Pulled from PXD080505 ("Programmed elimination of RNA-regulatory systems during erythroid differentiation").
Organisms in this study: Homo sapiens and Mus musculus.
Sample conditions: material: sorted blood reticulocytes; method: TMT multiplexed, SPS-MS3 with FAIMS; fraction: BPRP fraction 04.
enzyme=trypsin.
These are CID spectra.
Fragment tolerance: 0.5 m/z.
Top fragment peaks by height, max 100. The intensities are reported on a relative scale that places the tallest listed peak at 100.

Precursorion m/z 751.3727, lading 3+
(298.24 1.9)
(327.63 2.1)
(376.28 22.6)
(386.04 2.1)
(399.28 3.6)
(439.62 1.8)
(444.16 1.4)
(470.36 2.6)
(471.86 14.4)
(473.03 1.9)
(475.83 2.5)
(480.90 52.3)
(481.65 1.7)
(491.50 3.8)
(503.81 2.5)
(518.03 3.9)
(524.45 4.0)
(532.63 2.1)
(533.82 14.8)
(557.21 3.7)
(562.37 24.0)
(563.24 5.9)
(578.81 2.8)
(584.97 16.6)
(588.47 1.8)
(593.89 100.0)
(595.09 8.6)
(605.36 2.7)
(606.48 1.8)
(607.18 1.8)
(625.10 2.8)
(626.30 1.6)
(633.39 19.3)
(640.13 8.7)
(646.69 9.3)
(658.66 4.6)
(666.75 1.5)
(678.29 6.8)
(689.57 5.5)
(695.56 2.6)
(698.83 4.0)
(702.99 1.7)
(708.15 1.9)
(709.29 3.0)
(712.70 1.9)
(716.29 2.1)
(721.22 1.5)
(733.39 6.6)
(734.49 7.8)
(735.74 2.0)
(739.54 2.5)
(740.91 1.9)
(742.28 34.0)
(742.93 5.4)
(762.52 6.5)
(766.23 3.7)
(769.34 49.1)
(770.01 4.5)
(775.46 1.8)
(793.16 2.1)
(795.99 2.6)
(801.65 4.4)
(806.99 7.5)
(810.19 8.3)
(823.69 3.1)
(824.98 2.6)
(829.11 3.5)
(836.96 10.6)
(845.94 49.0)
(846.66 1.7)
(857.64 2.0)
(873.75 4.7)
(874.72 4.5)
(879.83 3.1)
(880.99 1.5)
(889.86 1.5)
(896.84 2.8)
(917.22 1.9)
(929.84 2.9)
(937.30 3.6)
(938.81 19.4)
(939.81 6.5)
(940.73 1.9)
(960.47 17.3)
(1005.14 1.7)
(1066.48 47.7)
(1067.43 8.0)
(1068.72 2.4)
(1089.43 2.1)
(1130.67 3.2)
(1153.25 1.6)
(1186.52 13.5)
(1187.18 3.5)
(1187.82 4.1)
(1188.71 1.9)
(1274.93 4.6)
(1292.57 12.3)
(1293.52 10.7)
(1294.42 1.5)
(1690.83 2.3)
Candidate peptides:
#1 RGEEPAEPAEPEPTEAWK[TMT6plex] 99%
Elemental formula: C96[13C]4H151N24[15N]O34
Mass error: +0.1 ppm
Explained intensity: 72%
Bond coverage: 10 of 17
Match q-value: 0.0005
From protein: Protein 4.1 (Epb41, P48193)
Position in protein: 592-609
Protein's organism: Mus musculus
Measured neutral mass: 2251.096 Da
Stretches of unproven order: R1-A6, P8-A9, P13-T14
Explained peaks:
376.28 → y1
480.90 → y6^2
533.82 → b10^2
562.37 → y2
563.24 → y2+i
584.97 → y8-H2O^2
593.89 → y8^2
633.39 → y3
640.13 → b6
646.69 → b12^2
733.39 → y11-H2O^2
742.28 → y11^2
762.52 → y4
769.34 → b7
806.99 → y12^2
810.19 → b15^2
836.96 → b16-H2O^2
845.94 → b16^2
937.30 → b9
938.81 → b17^2
960.47 → y6
1066.48 → b10
1067.43 → b10+i
1089.43 → y7
1186.52 → y8
1292.57 → b12
1293.52 → b12+i
1690.83 → b16